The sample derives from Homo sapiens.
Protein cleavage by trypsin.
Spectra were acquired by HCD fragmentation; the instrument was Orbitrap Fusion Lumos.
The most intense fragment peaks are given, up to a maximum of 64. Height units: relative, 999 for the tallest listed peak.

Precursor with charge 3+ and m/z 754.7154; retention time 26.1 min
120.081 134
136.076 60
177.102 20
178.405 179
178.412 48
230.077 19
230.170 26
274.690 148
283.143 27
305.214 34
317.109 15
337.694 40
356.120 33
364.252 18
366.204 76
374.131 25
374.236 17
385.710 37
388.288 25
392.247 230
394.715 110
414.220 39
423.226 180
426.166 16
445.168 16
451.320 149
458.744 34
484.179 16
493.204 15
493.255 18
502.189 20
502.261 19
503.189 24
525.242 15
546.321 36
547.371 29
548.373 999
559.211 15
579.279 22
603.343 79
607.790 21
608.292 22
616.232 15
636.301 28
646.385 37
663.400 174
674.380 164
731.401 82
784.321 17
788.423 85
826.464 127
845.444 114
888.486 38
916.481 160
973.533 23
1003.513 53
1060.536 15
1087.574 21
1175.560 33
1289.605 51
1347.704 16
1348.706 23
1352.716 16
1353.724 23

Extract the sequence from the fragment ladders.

For the precursor at m/z 754.7154 in charge state 3+, the neutral mass is 2261.124 Da.

With water plus a proton (19.018) as the starting point, the y ladder from the C-terminus reads:
y1 451.320: +432.302 = K(+304.21)
y2 548.373: +97.053 = P
y3 663.400: +115.027 = D
y4 826.464: +163.064 = Y
y5 973.533: +147.069 = F
y ion 1087.574: +114.041 = tentatively N, or G + G
Last y ion to whole peptide (MH+): 1174.56 = an open gap

b series, N-terminal end first, starting from the mass of a proton (1.007):
b1 392.247: +391.240 = S with the terminal +304.21
b3 546.321: +154.074 = a gap that could be G + P
b4 603.343: +57.022 = G
b5 674.380: +71.037 = A
b6 731.401: +57.021 = G
b7 788.423: +57.022 = G
b8 845.444: +57.021 = G
b9 916.481: +71.037 = A
b10 1003.513: +87.032 = S
b11 1060.536: +57.023 = G
b12 1175.560: +115.024 = D
b ion 1289.605: +114.045 = tentatively N, or G + G

Reading, N- to C-terminus: (+304.21)-S[154.074]GAGGGASGD[114.045]FYDPK(+304.21) (unresolved stretches are given as masses).

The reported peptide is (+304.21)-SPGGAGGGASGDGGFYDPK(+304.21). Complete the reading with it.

154.074: PG, 154.074 by calculation
114.045: GG, 114.043 by calculation
Total: 2261.121 Da calculated, 2261.124 Da from the precursor.

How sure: high, 99%
Peak labels: [(451.320, "y1"), (548.373, "y2"), (274.690, "y2 2+"), (663.400, "y3"), (826.464, "y4"), (973.533, "y5"), (1087.574, "y7"), (392.247, "b1"), (546.321, "b3"), (603.343, "b4"), (674.380, "b5"), (731.401, "b6"), (788.423, "b7"), (845.444, "b8"), (916.481, "b9"), (1003.513, "b10"), (1060.536, "b11"), (1175.560, "b12"), (1289.605, "b14"), (364.252, "a1"), (646.385, "a5"), (888.486, "a9"), (230.077, "internal GDG"), (317.109, "internal SGDG"), (426.166, "internal FYD"), (120.081, "imm. F"), (136.076, "imm. Y"), (305.214, "whole tag")]